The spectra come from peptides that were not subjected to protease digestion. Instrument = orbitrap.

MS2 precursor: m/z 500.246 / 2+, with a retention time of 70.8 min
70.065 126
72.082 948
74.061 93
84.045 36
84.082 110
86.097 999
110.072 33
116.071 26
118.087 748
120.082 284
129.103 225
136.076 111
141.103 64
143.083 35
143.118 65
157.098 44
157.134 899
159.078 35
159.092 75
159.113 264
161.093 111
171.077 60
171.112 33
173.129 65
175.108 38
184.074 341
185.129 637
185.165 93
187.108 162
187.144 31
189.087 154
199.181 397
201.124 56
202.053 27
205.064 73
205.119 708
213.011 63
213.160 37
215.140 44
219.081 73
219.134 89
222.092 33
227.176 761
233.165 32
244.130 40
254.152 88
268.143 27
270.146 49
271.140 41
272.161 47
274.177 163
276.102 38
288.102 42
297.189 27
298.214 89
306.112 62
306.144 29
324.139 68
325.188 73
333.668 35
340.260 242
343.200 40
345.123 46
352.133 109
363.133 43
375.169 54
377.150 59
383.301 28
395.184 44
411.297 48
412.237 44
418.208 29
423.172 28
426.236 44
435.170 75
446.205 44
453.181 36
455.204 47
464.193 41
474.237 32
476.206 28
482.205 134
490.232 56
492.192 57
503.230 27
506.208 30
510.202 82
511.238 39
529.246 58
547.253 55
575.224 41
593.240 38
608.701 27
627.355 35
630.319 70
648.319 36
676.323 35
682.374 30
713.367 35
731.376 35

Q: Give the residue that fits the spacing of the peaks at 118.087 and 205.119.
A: The gap comes to 87.032. The residue that fits is serine (S), residue mass 87.032.

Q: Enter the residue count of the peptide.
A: Peptide length = 10 residues.

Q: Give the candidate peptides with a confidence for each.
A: {"ALSAM[Oxidation]GFTSV": "secure"}

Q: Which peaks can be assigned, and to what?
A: immonium L/I (86.097); immonium V (72.082); a2 (157.134); y1 (118.087); y2 (205.119); b2 (185.129); immonium F (120.082); y2-H2O (187.108); internal-TS (189.087); internal-TS-CO (161.093); internal-M[Oxidation]GF (352.133); immonium T (74.061); b3-H2O (254.152); internal-AM[Oxidation] (219.081); b4-H2O (325.188); internal-M[Oxidation]G (205.064); internal-LS-CO (173.129); internal-SAM[Oxidation] (306.112); internal-TS-H2O (171.077); b6-H2O (529.246); b5 (490.232); internal-LS (201.124); b6 (547.253); b3 (272.161); b5-CH4SO (426.236); internal-SAM[Oxidation]G (363.133); internal-SAM[Oxidation]-H2O (288.102); b4 (343.200); internal-AM[Oxidation]G (276.102); internal-M[Oxidation]GFT (453.181); b8-CH4SO (731.376); internal-SA (159.078); b7-H2O (676.323); internal-GFT (306.144); internal-AM[Oxidation]GF (423.172)

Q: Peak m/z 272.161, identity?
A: The signal at m/z 272.161 is annotated b3: the first 3 residues (ALS), charge 1+.

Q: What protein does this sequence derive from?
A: Interferon alpha-inducible protein 27-like protein 1 (IFI27L1, Q96BM0), residues 30 to 39.